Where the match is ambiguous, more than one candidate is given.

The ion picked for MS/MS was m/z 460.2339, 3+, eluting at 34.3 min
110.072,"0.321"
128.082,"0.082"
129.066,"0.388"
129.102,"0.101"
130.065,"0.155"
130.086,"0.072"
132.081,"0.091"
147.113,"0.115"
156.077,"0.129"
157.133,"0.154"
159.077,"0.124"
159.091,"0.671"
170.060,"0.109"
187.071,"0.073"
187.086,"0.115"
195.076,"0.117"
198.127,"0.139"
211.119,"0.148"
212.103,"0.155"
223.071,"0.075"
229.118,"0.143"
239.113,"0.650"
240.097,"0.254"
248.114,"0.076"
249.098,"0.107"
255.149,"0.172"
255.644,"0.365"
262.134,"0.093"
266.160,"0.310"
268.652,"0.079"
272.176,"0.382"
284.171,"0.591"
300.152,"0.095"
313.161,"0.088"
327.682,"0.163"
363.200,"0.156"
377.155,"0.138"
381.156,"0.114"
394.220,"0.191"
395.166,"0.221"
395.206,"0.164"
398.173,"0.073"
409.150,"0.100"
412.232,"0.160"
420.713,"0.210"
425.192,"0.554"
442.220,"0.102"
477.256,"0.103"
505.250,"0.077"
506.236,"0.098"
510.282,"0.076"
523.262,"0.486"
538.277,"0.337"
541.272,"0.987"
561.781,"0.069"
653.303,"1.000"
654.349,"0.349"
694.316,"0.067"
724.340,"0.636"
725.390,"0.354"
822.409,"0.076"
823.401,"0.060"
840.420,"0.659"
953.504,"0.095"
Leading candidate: (-17.03)-QQWIDAIEQHK
How sure: 0.90
Modified residues: cyclisation to pyroglutamate on the N-terminus
Species: Homo sapiens
Neutral mass: 1377.680 Da
Annotation: imm. H = 110.072, y1-H2O+ = 129.102, y1-NH3+ = 130.086, y1+ = 147.113, internal-DA-CO = 159.077, imm. W = 159.091, internal-DA = 187.071, a2+ = 212.103, b2-NH3+ = 223.071, internal-ID = 229.118, b2+ = 240.097, y4-H2O++ = 262.134, y2-H2O+ = 266.160, y2+ = 284.171, y5++ = 327.682, y6++ = 363.200, internal-EQH-H2O = 377.155, y3-H2O+ = 394.220, internal-EQH = 395.166, y3-NH3+ = 395.206, b3-NH3+ = 409.150, y3+ = 412.232, y7++ = 420.713, y8++ = 477.256, y4-H2O+ = 523.262, y4+ = 541.272, y9-NH3++ = 561.781, y5+ = 654.349, y6+ = 725.390, y7-H2O+ = 822.409, y7+ = 840.420, y8+ = 953.504

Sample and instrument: Organism: Homo sapiens. Cleaved with trypsin. Method used for fragmentation: HCD.